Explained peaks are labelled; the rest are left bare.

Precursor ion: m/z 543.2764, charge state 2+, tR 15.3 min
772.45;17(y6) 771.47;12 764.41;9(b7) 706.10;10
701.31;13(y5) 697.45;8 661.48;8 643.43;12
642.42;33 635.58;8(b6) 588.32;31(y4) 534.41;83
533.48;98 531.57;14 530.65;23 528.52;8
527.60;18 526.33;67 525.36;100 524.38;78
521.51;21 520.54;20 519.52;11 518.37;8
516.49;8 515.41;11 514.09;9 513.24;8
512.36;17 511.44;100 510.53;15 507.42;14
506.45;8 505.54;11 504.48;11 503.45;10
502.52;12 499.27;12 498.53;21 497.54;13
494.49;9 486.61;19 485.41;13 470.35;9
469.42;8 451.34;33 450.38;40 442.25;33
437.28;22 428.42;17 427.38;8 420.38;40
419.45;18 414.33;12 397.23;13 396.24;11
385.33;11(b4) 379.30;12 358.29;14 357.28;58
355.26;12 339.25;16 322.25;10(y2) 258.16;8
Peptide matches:
1. LAQ(+0.98)ALHEM(+15.99)R (0.80)
Precursor neutral mass: 1084.538 Da

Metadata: Sample source (organism): Homo sapiens. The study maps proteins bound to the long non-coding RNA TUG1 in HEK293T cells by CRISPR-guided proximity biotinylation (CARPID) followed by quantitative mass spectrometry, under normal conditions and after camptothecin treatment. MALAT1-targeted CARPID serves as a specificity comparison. Recorded for this sample: strain: HEK293T; material: cells; treatment: bait: MALAT1-targeting guide RNA; method: CARPID proximity labelling, LC-MS/MS. enzyme=trypsin. Expect fragment mass errors of up to 0.5 m/z.